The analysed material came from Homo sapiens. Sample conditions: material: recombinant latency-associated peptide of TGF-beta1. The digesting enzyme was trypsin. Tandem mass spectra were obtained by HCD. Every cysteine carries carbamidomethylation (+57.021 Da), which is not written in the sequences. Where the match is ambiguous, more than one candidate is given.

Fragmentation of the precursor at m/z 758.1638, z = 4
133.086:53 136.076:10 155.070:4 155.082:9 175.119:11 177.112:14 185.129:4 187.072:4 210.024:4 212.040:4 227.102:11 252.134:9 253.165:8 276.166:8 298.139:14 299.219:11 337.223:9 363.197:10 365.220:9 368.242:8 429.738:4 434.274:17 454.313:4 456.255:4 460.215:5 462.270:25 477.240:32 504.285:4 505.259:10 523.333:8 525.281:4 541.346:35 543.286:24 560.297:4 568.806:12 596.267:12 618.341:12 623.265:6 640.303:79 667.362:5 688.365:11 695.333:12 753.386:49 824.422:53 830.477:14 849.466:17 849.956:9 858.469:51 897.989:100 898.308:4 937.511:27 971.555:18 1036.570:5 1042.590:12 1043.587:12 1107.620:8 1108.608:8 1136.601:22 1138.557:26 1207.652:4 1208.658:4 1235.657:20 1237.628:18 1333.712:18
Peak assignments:
* 175.119 = y1
* 276.166 = y2
* 363.197 = y3
* 477.240 = y4
* 640.303 = y5
* 753.386 = y6
* 824.422 = y7
* 937.511 = y8
* 1036.570 = y9
* 1107.620 = y10
* 1333.712 = y12
* 667.362 = y12++
* 849.466 = y16++
* 897.989 = y17++
* 454.313 = b4
* 541.346 = b5
* 504.285 = b10++
* 1136.601 = b11
* 568.806 = b11++
* 1235.657 = b12
* 618.341 = b12++
* 460.215 = y4-NH3
* 253.165 = b2-NH3
* 523.333 = b5-H2O
* 560.297 = b11-NH3++
* 1108.608 = a11
* 155.082 = internal-PG
* 185.129 = internal-LA
* 187.072 = internal-GE
* 227.102 = internal-PE
* 252.134 = internal-PPG
* 298.139 = internal-PEA
* 365.220 = internal-PGPL
* 462.270 = internal-PPGPL
* 596.267 = internal-PPSQGE
* 136.076 = immonium Y
Ranked matches:
  LRLASPPSQGEVPPGPLPEAVLALYNSTR - 99%
Mods: none
Chemical formula: C136H221N37O41
Mass error: -2.8 ppm
Organism: Homo sapiens
Measured neutral mass: 3028.626 Da
Residues the ladder does not order: L1-A4, P6-G10, P14-L17, P18-E19